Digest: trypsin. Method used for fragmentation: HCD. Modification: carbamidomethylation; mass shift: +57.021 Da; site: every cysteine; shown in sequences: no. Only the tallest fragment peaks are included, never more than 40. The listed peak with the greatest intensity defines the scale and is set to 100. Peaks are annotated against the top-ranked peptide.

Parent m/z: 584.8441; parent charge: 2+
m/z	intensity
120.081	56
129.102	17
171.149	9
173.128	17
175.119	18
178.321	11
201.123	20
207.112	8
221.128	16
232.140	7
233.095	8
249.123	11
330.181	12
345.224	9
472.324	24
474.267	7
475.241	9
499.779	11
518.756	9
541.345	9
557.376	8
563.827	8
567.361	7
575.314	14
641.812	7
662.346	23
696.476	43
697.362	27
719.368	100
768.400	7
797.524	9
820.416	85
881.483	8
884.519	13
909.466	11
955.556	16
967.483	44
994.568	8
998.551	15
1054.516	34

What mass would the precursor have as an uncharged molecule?
First m/z − 1.00728, then × 2: 1167.674 Da.

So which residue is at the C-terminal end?
Arginine (R)

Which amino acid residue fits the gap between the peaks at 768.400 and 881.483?
The interval measures 113.083 and matches leucine or isoleucine (L/I), residue mass 113.084.

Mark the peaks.
697.36 b7; 472.32 y4; 175.12 y1; 955.56 y9; 884.52 y8; 994.57 b10; 881.48 b9; 768.40 b8

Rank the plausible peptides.
GRAPSIDALLR (firm)
Likely interfering peptide: ISFTGSTEIGR (2+), giving 201.12 b2; 232.14 y2; 345.22 y3; 474.27 y4; 575.31 y5; 662.35 y6; 719.37 y7; 820.42 y8; 967.48 y9; 1054.52 y10